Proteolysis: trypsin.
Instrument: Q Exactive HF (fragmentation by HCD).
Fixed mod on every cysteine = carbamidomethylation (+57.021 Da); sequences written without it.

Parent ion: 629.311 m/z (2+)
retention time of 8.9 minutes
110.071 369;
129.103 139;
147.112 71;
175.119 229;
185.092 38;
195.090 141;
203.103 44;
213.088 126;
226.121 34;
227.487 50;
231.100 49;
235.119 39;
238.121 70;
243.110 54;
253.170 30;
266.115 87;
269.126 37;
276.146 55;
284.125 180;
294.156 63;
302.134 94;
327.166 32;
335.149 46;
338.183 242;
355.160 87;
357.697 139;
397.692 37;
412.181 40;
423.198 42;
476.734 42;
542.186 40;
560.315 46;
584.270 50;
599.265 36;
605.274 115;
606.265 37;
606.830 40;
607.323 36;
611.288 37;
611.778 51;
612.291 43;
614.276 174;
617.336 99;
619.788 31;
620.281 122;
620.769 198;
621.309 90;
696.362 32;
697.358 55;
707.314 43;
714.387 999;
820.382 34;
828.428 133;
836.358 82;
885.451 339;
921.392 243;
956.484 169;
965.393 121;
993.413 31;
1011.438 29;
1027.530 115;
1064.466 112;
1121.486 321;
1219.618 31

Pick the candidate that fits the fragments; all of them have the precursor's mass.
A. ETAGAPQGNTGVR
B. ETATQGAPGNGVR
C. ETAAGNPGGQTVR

(C)

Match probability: 99%
Labelled peaks: 175.119 y1, 203.103 a2, 213.088 b2-H2O, 231.100 b2, 243.110 int(AGN), 269.126 int(GNP), 284.125 b3-H2O, 302.134 b3, 355.160 b4-H2O, 357.697 y7^2, 412.181 b5-H2O, 560.315 y5, 617.336 y6, 697.358 y7-NH3, 714.387 y7, 828.428 y8, 885.451 y9, 956.484 y10, 1027.530 y11